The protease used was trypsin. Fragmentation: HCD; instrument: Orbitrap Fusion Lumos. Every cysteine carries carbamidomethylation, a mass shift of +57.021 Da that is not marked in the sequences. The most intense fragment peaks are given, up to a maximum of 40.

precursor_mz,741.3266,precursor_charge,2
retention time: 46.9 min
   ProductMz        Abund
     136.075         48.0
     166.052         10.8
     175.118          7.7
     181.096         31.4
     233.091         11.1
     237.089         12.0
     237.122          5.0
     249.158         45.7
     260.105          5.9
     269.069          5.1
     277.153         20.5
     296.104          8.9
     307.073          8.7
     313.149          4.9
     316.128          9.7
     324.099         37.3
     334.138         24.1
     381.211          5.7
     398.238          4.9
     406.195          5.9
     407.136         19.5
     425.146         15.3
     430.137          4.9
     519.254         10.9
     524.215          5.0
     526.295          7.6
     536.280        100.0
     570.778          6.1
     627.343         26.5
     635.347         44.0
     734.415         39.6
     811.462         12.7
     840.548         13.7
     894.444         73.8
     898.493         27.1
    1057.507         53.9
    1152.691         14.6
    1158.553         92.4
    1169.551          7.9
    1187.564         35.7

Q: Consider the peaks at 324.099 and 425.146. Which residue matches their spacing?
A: The residue mass of threonine (T) is 101.048, which matches the gap of 101.047.

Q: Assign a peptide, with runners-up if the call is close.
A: YCTYCVVPYTR
Estimated confidence: 0.99

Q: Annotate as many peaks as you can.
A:
136.075  imm. Y
175.118  y1
260.105  int CV
296.104  a2
324.099  b2
407.136  b3-H2O
425.146  b3
519.254  y4-NH3
524.215  int TYCV
536.280  y4
570.778  y9-H2O++
635.347  y5
734.415  y6
894.444  y7
1057.507  y8
1158.553  y9

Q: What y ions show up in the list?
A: y1, y4, y5, y6, y7, y8 and y9.

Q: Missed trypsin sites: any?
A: No missed cleavages.